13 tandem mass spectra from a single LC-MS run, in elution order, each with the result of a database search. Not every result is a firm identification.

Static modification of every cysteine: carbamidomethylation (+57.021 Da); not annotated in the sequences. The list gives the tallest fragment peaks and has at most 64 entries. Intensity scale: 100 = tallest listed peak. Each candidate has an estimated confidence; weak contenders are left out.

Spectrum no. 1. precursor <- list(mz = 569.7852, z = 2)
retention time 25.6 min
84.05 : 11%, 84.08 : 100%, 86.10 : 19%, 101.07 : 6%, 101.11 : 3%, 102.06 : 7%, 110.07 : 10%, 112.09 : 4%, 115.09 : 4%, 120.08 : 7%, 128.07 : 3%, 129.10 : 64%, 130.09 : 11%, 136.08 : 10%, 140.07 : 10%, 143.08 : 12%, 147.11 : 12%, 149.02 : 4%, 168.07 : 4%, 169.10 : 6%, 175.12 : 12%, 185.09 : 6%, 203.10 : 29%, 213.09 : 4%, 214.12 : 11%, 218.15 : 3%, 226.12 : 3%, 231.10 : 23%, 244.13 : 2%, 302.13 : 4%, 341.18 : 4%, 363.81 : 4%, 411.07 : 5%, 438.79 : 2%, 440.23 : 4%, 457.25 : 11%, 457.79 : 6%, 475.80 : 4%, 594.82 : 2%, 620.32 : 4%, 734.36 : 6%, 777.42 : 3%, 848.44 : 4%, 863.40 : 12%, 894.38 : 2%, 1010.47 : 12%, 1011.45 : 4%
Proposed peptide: KFENYPANR - 99%
Calculated mass: 1137.5567 Da
Precursor neutral mass: 1137.556 Da
Order not fixed by the main ion series: P6-N8
Marked peaks: 84.08 -> imm. K-NH3; 1010.47 -> y8; 175.12 -> y1; 863.40 -> y7; 457.25 -> y4; 84.05 -> imm. E-H2O; 136.08 -> imm. Y; 102.06 -> imm. E; 120.08 -> imm. F; 734.36 -> y6; 440.23 -> y4-NH3; 112.09 -> imm. R-NH3; 620.32 -> y5; 101.11 -> a1

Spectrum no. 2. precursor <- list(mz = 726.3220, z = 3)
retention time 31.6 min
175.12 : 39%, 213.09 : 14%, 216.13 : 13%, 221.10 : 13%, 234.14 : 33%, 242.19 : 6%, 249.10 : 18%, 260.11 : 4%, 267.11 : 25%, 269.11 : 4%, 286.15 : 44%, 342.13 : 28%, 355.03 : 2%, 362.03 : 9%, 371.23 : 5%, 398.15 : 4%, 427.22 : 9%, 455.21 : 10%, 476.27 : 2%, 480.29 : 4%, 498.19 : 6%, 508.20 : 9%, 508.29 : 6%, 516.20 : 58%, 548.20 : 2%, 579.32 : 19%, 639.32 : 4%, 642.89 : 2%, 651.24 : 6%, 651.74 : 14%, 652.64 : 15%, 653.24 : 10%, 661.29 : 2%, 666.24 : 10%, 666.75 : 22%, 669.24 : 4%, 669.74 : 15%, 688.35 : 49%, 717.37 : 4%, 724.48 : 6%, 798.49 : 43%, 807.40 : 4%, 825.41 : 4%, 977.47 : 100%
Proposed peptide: LKEHMQYCM[+15.9949]DHPDEISK - 85%; or LKEHM[+15.9949]QYCMDHPDEISK - 10%
The site of the modification is ambiguous.
Calculated mass: 2175.9387 Da
Precursor neutral mass: 2175.944 Da
Order not fixed by the main ion series: L1-K2, Q6-D10, P12-D13, E14-I15, S16-K17
Marked peaks for the leading candidate: 688.35 -> y6; 234.14 -> y2; 216.13 -> y2-H2O; 508.29 -> b4; 242.19 -> b2; 371.23 -> b3; 825.41 -> y7; 639.32 -> b5; 480.29 -> a4; 807.40 -> y7-H2O; 476.27 -> y4

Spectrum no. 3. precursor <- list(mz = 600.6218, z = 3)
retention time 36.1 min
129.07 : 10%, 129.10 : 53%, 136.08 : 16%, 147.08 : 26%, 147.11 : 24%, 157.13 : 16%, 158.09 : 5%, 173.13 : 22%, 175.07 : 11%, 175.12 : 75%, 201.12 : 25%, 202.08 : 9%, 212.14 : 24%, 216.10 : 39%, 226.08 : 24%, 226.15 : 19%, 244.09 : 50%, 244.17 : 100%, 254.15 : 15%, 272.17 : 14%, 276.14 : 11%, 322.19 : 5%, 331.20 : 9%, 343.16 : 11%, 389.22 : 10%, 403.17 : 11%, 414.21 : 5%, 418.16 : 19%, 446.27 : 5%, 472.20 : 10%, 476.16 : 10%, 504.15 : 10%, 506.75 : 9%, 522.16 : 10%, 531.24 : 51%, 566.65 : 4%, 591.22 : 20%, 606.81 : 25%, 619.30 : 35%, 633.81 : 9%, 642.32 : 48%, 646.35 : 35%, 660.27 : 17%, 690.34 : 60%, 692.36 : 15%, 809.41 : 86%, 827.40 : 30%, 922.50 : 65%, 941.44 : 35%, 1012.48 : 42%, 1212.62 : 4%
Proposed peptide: SSNEVASLANHASNSSPK - 99%
Calculated mass: 1798.8446 Da
Precursor neutral mass: 1798.844 Da
Order not fixed by the main ion series: N3-E4, S7-L8, S13-S15
Marked peaks: 244.17 -> y2; 690.34 -> y7; 129.10 -> y1-H2O; 642.32 -> y13++; 1012.48 -> y10; 619.30 -> y6; 941.44 -> y9; 827.40 -> y8; 147.08 -> a2; 606.81 -> y12++; 147.11 -> y1; 226.15 -> y2-H2O; 418.16 -> b4; 175.07 -> b2; 343.16 -> int. NEV; 506.75 -> y10++; 331.20 -> y3; 633.81 -> y13-NH3++; 414.21 -> y8++

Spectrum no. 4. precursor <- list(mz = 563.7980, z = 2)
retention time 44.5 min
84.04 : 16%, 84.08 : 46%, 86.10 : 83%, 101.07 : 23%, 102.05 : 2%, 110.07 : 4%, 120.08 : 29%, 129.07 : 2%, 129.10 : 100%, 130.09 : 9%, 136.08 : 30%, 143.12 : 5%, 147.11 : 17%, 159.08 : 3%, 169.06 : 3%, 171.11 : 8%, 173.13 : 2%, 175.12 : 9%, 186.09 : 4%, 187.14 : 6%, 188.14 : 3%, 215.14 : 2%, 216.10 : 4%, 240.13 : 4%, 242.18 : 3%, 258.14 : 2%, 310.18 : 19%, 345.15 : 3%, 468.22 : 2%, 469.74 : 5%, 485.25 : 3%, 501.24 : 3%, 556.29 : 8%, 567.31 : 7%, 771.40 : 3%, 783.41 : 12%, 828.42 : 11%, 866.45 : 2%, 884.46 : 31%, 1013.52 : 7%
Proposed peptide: IGQGGFGTVYK - 70%; or LGQGGFGTVYK - 25%
Leucine and isoleucine cannot be told apart here.
Precursor neutral mass: 1125.581 Da
Marked peaks for the leading candidate: 129.10 -> y1-H2O; 86.10 -> imm. L/I; 84.08 -> imm. K-NH3; 136.08 -> imm. Y; 120.08 -> imm. F; 101.07 -> imm. Q; 310.18 -> y2; 147.11 -> y1; 84.04 -> imm. Q-NH3; 828.42 -> y8; 130.09 -> y1-NH3; 171.11 -> b2; 567.31 -> y5; 469.74 -> y9-H2O++; 143.12 -> a2; 186.09 -> int. GQ; 240.13 -> int. GTV-H2O; 159.08 -> int. GT; 771.40 -> y7; 258.14 -> int. GTV

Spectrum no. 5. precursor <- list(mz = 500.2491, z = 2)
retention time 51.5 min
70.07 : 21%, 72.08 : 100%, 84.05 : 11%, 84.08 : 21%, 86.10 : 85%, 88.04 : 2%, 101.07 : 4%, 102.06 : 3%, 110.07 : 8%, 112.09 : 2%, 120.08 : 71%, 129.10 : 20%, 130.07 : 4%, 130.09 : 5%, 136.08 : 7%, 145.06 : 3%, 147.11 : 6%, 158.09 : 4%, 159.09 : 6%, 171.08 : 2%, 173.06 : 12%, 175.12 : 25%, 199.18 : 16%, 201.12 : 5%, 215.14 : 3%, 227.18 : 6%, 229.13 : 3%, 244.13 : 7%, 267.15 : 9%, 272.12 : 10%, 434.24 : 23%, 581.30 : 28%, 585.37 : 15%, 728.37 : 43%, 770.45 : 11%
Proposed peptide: DGVFFSTAR - 99%
Calculated mass: 998.4821 Da
Precursor neutral mass: 998.484 Da
Order not fixed by the main ion series: D1-G2, S6-A8
Marked peaks: 72.08 -> imm. V; 120.08 -> imm. F; 728.37 -> y6; 581.30 -> y5; 175.12 -> y1; 434.24 -> y4; 173.06 -> b2; 272.12 -> b3; 244.13 -> a3; 158.09 -> y1-NH3; 145.06 -> a2; 229.13 -> y2-NH3; 112.09 -> imm. R-NH3; 88.04 -> a1

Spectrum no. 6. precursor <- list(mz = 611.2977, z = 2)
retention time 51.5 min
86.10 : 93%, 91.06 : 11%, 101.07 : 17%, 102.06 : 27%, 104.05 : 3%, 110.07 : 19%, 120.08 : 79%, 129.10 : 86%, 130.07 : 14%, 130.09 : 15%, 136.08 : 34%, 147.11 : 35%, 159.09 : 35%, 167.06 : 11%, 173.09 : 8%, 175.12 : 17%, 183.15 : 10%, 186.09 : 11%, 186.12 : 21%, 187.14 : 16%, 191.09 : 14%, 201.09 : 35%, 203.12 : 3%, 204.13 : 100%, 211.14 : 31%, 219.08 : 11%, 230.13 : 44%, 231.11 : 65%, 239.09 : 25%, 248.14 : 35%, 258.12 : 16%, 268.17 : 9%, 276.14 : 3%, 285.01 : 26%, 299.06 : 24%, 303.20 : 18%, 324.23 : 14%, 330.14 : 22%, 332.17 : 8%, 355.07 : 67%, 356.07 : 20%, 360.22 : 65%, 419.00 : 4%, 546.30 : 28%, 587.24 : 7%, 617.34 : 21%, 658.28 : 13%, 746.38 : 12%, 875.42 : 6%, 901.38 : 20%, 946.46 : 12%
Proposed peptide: QFAEEAWGVGK - 99%
Calculated mass: 1220.5826 Da
Precursor neutral mass: 1220.581 Da
Order not fixed by the main ion series: Q1-F2
Marked peaks: 204.13 -> y2; 129.10 -> y1-H2O; 120.08 -> imm. F; 360.22 -> y4; 147.11 -> y1; 201.09 -> int. AE; 248.14 -> a2; 159.09 -> imm. W; 546.30 -> y5; 102.06 -> imm. E; 186.12 -> y2-H2O; 617.34 -> y6; 901.38 -> b8-H2O; 303.20 -> y3; 101.07 -> a1; 258.12 -> b2-H2O; 130.09 -> y1-NH3; 658.28 -> b6-H2O; 746.38 -> y7; 946.46 -> y9; 173.09 -> int. AE-CO; 587.24 -> b5-H2O; 875.42 -> y8; 276.14 -> b2

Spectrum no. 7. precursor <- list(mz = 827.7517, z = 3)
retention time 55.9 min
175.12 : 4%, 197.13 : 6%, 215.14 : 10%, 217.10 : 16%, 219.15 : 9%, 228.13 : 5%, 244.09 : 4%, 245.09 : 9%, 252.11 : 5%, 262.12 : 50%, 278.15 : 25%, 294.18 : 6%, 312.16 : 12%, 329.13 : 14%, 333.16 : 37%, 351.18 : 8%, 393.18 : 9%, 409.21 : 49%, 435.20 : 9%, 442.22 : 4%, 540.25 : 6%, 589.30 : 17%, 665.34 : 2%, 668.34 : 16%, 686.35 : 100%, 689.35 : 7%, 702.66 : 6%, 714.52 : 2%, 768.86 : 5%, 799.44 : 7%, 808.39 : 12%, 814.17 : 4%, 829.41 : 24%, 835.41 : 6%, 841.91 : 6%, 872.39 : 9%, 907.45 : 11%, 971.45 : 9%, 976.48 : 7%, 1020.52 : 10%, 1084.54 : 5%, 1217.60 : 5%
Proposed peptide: FNAFVNHVTTHTGQQLPPVDMK - 90%
Calculated mass: 2480.2271 Da
Precursor neutral mass: 2480.233 Da
Order not fixed by the main ion series: F1-N2, F4-Q15, P18-V19, M21-K22
Marked peaks: 686.35 -> y6; 262.12 -> b2; 409.21 -> int. PPVD; 333.16 -> b3; 278.15 -> y2; 589.30 -> y5; 668.34 -> y6-H2O; 312.16 -> int. PVD; 393.18 -> y3; 245.09 -> b2-NH3; 351.18 -> int. VNH; 799.44 -> y7; 294.18 -> int. PPV; 540.25 -> int. PPVDM; 841.91 -> b15++; 197.13 -> int. PV; 252.11 -> int. NH; 768.86 -> b14-H2O++

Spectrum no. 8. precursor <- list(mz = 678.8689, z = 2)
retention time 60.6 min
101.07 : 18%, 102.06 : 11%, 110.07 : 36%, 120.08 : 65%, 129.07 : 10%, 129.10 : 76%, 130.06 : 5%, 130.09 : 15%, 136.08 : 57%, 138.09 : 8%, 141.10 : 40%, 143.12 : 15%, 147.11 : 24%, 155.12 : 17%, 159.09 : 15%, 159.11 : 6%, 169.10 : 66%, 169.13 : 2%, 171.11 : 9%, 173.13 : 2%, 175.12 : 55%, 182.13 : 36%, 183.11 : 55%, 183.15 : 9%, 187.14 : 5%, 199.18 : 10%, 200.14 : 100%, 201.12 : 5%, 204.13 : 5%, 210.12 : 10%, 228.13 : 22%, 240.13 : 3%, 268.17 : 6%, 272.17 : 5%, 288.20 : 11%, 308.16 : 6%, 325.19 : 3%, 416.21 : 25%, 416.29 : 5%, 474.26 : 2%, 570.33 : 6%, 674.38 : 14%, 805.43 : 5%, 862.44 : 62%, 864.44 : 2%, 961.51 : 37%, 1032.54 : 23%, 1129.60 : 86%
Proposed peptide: QVPAVGMSLGIER - 99%
Calculated mass: 1355.7231 Da
Precursor neutral mass: 1355.723 Da
Order not fixed by the main ion series: Q1-V2, S8-L9, G10-E12
Marked peaks: 200.14 -> a2; 1129.60 -> y11; 169.10 -> int. PA; 862.44 -> y8; 175.12 -> y1; 183.11 -> int. SL-H2O; 141.10 -> int. PA-CO; 961.51 -> y9; 1032.54 -> y10; 228.13 -> b2; 101.07 -> a1; 143.12 -> int. AV-CO; 674.38 -> y6; 102.06 -> imm. E; 210.12 -> b2-H2O; 171.11 -> int. AV; 308.16 -> b3-NH3; 570.33 -> y5-NH3; 268.17 -> int. VPA; 805.43 -> y7; 201.12 -> int. SL; 325.19 -> b3; 474.26 -> y4; 173.13 -> int. SL-CO

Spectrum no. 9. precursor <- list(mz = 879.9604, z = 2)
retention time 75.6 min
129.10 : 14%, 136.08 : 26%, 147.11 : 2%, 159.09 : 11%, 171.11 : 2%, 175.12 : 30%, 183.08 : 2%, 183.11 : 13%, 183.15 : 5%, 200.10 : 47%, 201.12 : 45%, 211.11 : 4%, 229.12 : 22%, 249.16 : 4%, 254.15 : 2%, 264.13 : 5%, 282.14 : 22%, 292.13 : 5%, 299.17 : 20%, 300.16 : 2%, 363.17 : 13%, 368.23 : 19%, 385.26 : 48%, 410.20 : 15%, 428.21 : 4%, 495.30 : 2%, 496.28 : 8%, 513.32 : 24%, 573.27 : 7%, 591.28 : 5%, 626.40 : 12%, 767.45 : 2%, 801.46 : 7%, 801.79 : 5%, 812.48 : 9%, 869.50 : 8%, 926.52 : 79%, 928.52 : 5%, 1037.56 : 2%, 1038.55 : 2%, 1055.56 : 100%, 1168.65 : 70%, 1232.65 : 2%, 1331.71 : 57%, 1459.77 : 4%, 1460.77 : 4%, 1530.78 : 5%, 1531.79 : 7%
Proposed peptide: EVAQYIEGGWIQPLR - 99%
Calculated mass: 1757.9101 Da
Precursor neutral mass: 1757.906 Da
Order not fixed by the main ion series: E1-V2, P13-L14
Marked peaks: 1055.56 -> y9; 926.52 -> y8; 1168.65 -> y10; 1331.71 -> y11; 385.26 -> y3; 200.10 -> int. AQ; 201.12 -> a2; 175.12 -> y1; 136.08 -> imm. Y; 513.32 -> y4; 282.14 -> b3-H2O; 229.12 -> b2; 299.17 -> int. VAQ; 368.23 -> y3-NH3; 410.20 -> b4-H2O; 363.17 -> int. AQY; 626.40 -> y5; 159.09 -> imm. W; 812.48 -> y6; 869.50 -> y7; 496.28 -> y4-NH3; 573.27 -> b5-H2O; 264.13 -> int. QY-CO; 292.13 -> int. QY; 591.28 -> b5; 1460.77 -> y12 M+1; 211.11 -> b2-H2O; 1459.77 -> y12; 428.21 -> b4; 495.30 -> y4-H2O; 300.16 -> b3; 1038.55 -> y9-NH3; 1037.56 -> y9-H2O; 171.11 -> int. VA

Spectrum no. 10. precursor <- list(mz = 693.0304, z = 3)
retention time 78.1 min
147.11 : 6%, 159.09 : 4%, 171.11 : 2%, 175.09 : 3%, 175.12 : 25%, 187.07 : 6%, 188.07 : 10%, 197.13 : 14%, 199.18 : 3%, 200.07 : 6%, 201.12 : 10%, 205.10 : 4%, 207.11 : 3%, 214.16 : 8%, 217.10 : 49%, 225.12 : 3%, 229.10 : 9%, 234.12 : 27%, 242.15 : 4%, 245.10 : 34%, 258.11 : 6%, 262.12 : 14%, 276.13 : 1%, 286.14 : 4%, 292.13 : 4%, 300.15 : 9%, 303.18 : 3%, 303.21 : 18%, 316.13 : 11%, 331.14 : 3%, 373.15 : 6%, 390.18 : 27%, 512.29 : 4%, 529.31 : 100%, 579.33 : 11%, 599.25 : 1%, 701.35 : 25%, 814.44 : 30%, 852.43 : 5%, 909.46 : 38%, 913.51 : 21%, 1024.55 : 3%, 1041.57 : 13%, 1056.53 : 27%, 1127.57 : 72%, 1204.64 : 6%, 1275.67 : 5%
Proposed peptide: NFQILGEAYQVLGDPEKR - 99%
Calculated mass: 2076.0640 Da
Taxon: Arabidopsis thaliana
Precursor neutral mass: 2076.069 Da
Order not fixed by the main ion series: N1-F2, I4-E7, G13-D14, P15-E16
Marked peaks: 529.31 -> y4; 245.10 -> b2-NH3; 814.44 -> y7; 390.18 -> b3; 234.12 -> a2; 175.12 -> y1; 701.35 -> y6; 913.51 -> y8; 303.21 -> y2; 262.12 -> b2; 1041.57 -> y9; 300.15 -> int. LGE; 214.16 -> int. QI-CO; 258.11 -> int. GEA; 187.07 -> int. GE; 1204.64 -> y10; 373.15 -> b3-NH3; 1275.67 -> y11; 512.29 -> y4-NH3; 242.15 -> int. QI; 286.14 -> int. LGD; 292.13 -> int. YQ; 1024.55 -> y9-NH3; 171.11 -> int. LG; 276.13 -> int. FQ

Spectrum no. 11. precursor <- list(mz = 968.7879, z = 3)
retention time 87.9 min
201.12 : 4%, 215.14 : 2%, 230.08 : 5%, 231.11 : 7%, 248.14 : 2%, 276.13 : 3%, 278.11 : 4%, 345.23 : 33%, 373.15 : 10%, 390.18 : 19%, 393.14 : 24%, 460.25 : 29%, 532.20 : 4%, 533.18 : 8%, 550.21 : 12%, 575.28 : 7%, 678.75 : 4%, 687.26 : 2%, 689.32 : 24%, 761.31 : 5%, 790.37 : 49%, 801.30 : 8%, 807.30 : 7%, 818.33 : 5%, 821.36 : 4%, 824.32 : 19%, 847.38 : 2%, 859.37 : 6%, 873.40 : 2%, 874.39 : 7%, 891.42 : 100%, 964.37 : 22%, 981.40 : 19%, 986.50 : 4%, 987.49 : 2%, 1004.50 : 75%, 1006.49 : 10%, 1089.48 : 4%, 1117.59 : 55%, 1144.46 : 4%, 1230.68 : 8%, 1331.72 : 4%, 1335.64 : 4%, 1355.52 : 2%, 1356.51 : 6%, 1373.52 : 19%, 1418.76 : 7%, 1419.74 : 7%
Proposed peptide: QFNCPNGYYNDLSTLLLTTNDDAVR - 99%
Calculated mass: 2903.3396 Da
Precursor neutral mass: 2903.342 Da
Order not fixed by the main ion series: Q1-F2, P5-N6, N10-D11, A23-R25
Marked peaks: 891.42 -> y8; 1004.50 -> y9; 1117.59 -> y10; 790.37 -> y7; 345.23 -> y3; 460.25 -> y4; 393.14 -> int. YND; 689.32 -> y6; 964.37 -> b8-NH3; 981.40 -> b8; 1373.52 -> b11; 390.18 -> b3; 550.21 -> b4; 373.15 -> b3-NH3; 1230.68 -> y11; 801.30 -> b7-NH3; 533.18 -> b4-NH3; 1418.76 -> y13; 575.28 -> y5; 874.39 -> y8-NH3; 1356.51 -> b11-NH3; 761.31 -> b6; 230.08 -> int. ND; 818.33 -> b7; 532.20 -> b4-H2O; 278.11 -> int. YN; 1331.72 -> y12; 986.50 -> y9-H2O; 1144.46 -> b9; 201.12 -> int. LS; 276.13 -> b2; 215.14 -> int. TL; 987.49 -> y9-NH3; 873.40 -> y8-H2O; 248.14 -> a2; 1355.52 -> b11-H2O

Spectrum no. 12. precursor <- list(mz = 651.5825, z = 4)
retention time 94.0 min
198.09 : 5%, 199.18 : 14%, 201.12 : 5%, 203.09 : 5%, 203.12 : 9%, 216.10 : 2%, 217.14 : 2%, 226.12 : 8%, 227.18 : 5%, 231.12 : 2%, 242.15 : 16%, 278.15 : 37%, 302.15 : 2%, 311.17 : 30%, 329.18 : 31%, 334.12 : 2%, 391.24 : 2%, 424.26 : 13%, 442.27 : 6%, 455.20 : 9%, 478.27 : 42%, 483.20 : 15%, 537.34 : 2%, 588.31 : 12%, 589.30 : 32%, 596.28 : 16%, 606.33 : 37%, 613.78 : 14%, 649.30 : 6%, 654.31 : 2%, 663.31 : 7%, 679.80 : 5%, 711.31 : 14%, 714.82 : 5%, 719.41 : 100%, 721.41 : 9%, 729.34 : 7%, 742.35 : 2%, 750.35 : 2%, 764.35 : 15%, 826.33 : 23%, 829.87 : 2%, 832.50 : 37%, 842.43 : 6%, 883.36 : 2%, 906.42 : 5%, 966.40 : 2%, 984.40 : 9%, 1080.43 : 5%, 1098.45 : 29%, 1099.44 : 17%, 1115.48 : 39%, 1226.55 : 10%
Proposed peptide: VMDHLDDGTNKVMAMLIIQSIMK - 99%
Calculated mass: 2602.2991 Da
Precursor neutral mass: 2602.301 Da
Order not fixed by the main ion series: V1-M2, D3-H4, M13-A14, M22-K23
Marked peaks: 719.41 -> y6; 478.27 -> y4; 278.15 -> y2; 832.50 -> y7; 606.33 -> y5; 589.30 -> y5-NH3; 329.18 -> int. IQS; 311.17 -> int. IQS-H2O; 1098.45 -> b10; 826.33 -> b7; 242.15 -> int. IQ; 596.28 -> b5; 483.20 -> b4; 764.35 -> b14++; 711.31 -> b6; 613.78 -> b11++; 199.18 -> int. LI-CO; 588.31 -> y5-H2O; 1226.55 -> b11; 203.12 -> a2; 984.40 -> b9; 455.20 -> a4; 663.31 -> b12++; 442.27 -> int. IIQS; 198.09 -> int. TN-H2O; 203.09 -> int. MA; 1080.43 -> b10-H2O; 227.18 -> int. LI; 201.12 -> int. SI; 654.31 -> b12-H2O++; 883.36 -> b8; 966.40 -> b9-H2O; 231.12 -> b2; 829.87 -> b15++; 216.10 -> int. TN; 334.12 -> int. MAM; 302.15 -> int. VMA; 391.24 -> y3

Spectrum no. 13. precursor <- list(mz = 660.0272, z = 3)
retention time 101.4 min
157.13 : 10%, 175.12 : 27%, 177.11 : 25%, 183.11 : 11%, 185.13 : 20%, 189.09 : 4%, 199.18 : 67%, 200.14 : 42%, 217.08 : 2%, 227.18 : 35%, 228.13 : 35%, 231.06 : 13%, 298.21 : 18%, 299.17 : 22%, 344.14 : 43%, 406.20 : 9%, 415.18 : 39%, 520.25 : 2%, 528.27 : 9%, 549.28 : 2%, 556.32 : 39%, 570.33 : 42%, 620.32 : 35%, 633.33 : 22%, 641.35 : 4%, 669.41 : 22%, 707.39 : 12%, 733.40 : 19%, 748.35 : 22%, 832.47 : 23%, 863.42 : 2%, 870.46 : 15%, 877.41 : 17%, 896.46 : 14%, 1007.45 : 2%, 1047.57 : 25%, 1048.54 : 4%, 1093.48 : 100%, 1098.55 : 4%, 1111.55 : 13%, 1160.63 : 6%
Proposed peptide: DDIAIILLSQYIANM[+15.9949]IR - 99%
Calculated mass: 1977.0605 Da
Taxon: Arabidopsis thaliana
Precursor neutral mass: 1977.060 Da
Order not fixed by the main ion series: S9-Q10, N14-I16
Marked peaks: 344.14 -> b3; 556.32 -> y5-CH4SO; 415.18 -> b4; 620.32 -> y5; 175.12 -> y1; 832.47 -> y7-CH4SO; 669.41 -> y6-CH4SO; 299.17 -> int. IAN; 733.40 -> y6; 298.21 -> int. IAI; 896.46 -> y7; 231.06 -> b2; 1111.55 -> y9; 528.27 -> b5; 641.35 -> b6; 549.28 -> y4

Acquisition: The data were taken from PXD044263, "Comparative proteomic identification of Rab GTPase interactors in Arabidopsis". This sample is of Arabidopsis thaliana origin. Sample details: strain: Col-0; material: roots; treatment: naphthyl acetic acid; dose: 5 µM; time: 3 days after treatment (17 days growth); medium: 0.3x Murashige and Skoog, 1% sucrose, liquid; extract: anti-GFP co-immunoprecipitation of crosslinked microsomes. Cleaved with trypsin. Tandem mass spectra were obtained on Q Exactive.